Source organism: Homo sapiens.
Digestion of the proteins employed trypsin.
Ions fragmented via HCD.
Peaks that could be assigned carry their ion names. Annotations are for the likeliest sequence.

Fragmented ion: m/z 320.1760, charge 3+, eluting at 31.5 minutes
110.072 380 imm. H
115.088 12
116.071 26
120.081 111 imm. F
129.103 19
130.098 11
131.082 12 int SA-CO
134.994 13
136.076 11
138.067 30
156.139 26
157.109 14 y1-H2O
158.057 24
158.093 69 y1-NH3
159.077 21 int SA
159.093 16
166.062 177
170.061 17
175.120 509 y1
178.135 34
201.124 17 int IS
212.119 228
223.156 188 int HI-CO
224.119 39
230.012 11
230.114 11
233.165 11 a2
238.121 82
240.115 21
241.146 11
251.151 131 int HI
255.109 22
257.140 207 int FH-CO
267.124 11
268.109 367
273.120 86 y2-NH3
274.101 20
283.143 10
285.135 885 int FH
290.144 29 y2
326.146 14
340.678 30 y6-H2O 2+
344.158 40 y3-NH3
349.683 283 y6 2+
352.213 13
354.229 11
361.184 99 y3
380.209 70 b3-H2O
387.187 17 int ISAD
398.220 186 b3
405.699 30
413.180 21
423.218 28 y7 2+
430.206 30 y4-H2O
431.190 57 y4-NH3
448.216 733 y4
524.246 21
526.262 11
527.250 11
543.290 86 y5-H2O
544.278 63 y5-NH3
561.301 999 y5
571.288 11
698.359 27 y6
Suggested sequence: IFHISADR
Confidence: confident
Also possible: nothing close
Chemical formula: C43H67N13O12 | Calculated monoisotopic mass: 957.5032 Da | Explained intensity: 80% | Taxon: Homo sapiens | Residues whose order the peaks leave open: none